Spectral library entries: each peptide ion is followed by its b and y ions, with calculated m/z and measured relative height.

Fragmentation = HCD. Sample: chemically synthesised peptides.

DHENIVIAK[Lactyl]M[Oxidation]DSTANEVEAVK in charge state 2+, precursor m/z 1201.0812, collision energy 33
- 147.113 [8] y1
- 246.181 [10] y2
- 253.093 [75] b2
- 317.218 [13] y3
- 382.136 [52] b3
- 446.261 [17] y4
- 496.179 [85] b4
- 545.329 [9] y5
- 609.263 [100] b5
- 674.372 [8] y6
- 708.331 [70] b6
- 788.415 [12] y7
- 821.415 [32] b7
- 859.452 [11] y8
- 892.452 [18] b8
- 1047.532 [13] y10
- 1092.568 [9] b9
- 1162.559 [9] y11
- 1580.747 [18] y14
- 1693.831 [12] y15

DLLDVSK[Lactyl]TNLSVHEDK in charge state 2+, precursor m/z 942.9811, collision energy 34
- 147.113 [14] y1
- 229.118 [100] b2
- 262.140 [9] y2
- 342.202 [27] b3
- 391.182 [13] y3
- 457.229 [52] b4
- 528.241 [59] y4
- 556.298 [10] b5
- 627.310 [11] y5
- 643.330 [5] b6
- 714.342 [29] y6
- 827.426 [18] y7
- 941.469 [22] y8
- 1042.516 [48] y9
- 1242.632 [31] y10
- 1329.664 [63] y11
- 1428.733 [18] y12
- 1543.760 [23] y13

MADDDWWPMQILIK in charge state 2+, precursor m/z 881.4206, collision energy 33
- 147.113 [68] y1
- 203.085 [30] b2
- 260.197 [18] y2
- 318.112 [15] b3
- 373.281 [13] y3
- 433.139 [11] b4
- 486.365 [12] y4
- 548.166 [17] b5
- 614.424 [16] y5
- 842.517 [100] y7
- 1028.596 [48] y8
- 1214.675 [11] y9

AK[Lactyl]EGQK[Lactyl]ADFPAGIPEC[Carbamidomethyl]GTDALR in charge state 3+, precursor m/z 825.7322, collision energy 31
- 175.119 [100] y1
- 272.160 [47] b2
- 288.161 [4] y5++
- 288.203 [4] y2
- 393.703 [26] b6++
- 401.203 [14] b3
- 458.225 [4] b4
- 486.735 [7] b8++
- 586.283 [34] b5
- 608.796 [15] b10++
- 632.336 [17] y6
- 672.825 [6] b12++
- 777.894 [8] b14++
- 786.399 [36] b6
- 972.463 [15] b8
- 1119.532 [21] b9
- 1188.568 [24] y11
- 1216.584 [14] b10
- 1287.622 [4] b11
- 1344.643 [10] b12
- 1457.727 [14] b13

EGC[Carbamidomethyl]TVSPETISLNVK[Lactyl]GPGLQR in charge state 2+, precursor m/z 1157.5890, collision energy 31
- 175.119 [36] y1
- 187.071 [4] b2
- 303.178 [11] y2
- 416.262 [1] y3
- 448.150 [1] b4
- 473.283 [6] y4
- 570.336 [47] y5
- 577.338 [3] y10++
- 627.357 [100] y6
- 827.473 [51] y7
- 840.968 [22] y15++
- 884.484 [8] y16++
- 926.542 [20] y8
- 1040.585 [48] y9
- 1153.669 [31] y10
- 1161.509 [9] b11
- 1240.701 [99] y11
- 1353.785 [33] y12
- 1454.833 [24] y13
- 1680.928 [91] y15
- 1767.960 [60] y16
- 1968.076 [2] y18

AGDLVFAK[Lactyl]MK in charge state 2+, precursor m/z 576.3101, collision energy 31
- 129.066 [16] b2
- 147.113 [14] y1
- 244.093 [84] b3
- 278.153 [14] y2
- 348.691 [1] y5++
- 357.177 [29] b4
- 398.225 [1] y6++
- 454.767 [1] y7++
- 456.245 [7] b5
- 478.269 [23] y3
- 549.307 [28] y4
- 603.314 [1] b6
- 674.351 [1] b7
- 696.375 [100] y5
- 795.443 [48] y6
- 908.527 [11] y7
- 1023.554 [4] y8
- 1080.576 [4] y9

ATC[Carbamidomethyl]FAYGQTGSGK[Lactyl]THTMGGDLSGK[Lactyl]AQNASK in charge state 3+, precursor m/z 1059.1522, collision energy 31
- 147.113 [1] y1
- 173.092 [2] b2
- 234.145 [1] y2
- 305.182 [1] y3
- 419.225 [1] y4
- 547.283 [1] y5
- 618.321 [1] y6
- 771.313 [1] b7
- 837.399 [1] y16++
- 875.458 [2] y8
- 887.923 [1] y17++
- 962.490 [1] y9
- 1016.492 [3] y19++
- 1060.008 [100] y20++
- 1075.574 [1] y10
- 1088.519 [1] y21++
- 1139.042 [1] y22++
- 1190.601 [1] y11
- 1203.072 [1] y23++
- 1231.582 [10] y24++
- 1247.623 [1] y12
- 1304.644 [2] y13
- 1313.114 [8] y25++
- 1348.633 [3] y26++
- 1422.167 [2] y27++
- 1435.685 [1] y14
- 1536.732 [1] y15
- 1774.839 [1] y17

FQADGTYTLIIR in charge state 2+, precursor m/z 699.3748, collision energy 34
- 175.119 [19] y1
- 276.134 [41] b2
- 288.203 [7] y2
- 347.171 [5] b3
- 401.287 [6] y3
- 514.371 [4] y4
- 615.419 [10] y5
- 778.482 [16] y6
- 879.530 [7] y7
- 936.551 [44] y8
- 1051.578 [38] y9
- 1110.547 [1] b10
- 1122.615 [100] y10
- 1250.674 [2] y11

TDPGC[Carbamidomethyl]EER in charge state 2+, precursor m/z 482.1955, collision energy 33
- 175.119 [100] y1
- 217.082 [9] b2
- 371.156 [8] b4
- 431.672 [7] y7++

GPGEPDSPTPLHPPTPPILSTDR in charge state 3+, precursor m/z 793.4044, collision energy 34
- 155.081 [33] b2
- 175.119 [63] y1
- 212.103 [72] b3
- 290.146 [11] y2
- 296.158 [14] y5++
- 341.146 [33] b4
- 449.753 [14] y8++
- 500.277 [23] y9++
- 597.330 [64] y11++
- 898.499 [20] y8
- 913.494 [20] y17++
- 1019.534 [60] y19++
- 1096.600 [24] y10
- 1112.566 [8] y21++
- 1185.553 [14] b12
- 1193.652 [100] y11

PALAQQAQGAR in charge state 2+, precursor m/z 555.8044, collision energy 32
- 169.097 [59] b2
- 175.119 [100] y1
- 246.156 [9] y2
- 282.181 [32] b3
- 303.178 [18] y3
- 431.236 [4] y4
- 481.277 [11] b5
- 502.273 [11] y5
- 630.332 [38] y6
- 680.373 [4] b7
- 758.390 [44] y7
- 829.427 [60] y8
- 936.490 [1] b10
- 942.512 [19] y9
- 1013.549 [11] y10